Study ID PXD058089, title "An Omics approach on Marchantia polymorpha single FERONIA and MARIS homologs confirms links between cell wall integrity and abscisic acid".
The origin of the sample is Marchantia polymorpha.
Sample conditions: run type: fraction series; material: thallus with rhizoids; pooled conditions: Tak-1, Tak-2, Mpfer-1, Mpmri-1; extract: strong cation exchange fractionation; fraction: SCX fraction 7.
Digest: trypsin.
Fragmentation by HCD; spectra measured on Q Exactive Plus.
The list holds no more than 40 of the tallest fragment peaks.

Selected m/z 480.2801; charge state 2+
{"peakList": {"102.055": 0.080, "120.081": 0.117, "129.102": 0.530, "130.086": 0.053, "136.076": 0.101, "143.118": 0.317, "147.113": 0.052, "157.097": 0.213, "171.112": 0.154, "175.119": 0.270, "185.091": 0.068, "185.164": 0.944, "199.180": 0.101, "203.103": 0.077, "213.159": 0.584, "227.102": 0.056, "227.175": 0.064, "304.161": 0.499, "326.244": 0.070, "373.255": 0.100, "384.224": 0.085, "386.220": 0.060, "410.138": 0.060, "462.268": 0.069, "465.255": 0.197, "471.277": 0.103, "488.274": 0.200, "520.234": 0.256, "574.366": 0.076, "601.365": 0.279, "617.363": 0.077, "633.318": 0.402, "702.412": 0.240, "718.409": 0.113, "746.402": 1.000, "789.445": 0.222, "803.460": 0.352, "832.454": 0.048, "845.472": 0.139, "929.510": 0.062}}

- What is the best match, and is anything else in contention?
  GIATELVTR
Certainty: highly likely, 90%
Could also be: none in contention

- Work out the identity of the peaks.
  imm. E: 102.06
a2: 143.12
b2: 171.11
y1: 175.12
y7-H2O 2+: 386.22
parent-H2O 2+: 471.28
y5: 617.36
y6: 718.41
y7: 789.45
Likely interfering peptide: IVILTDER, 2+, precursor 479.78. Ions: b2 213.16, y2 304.16, b3 326.24, y4 520.23, y5 633.32, y6 746.40, y7 845.47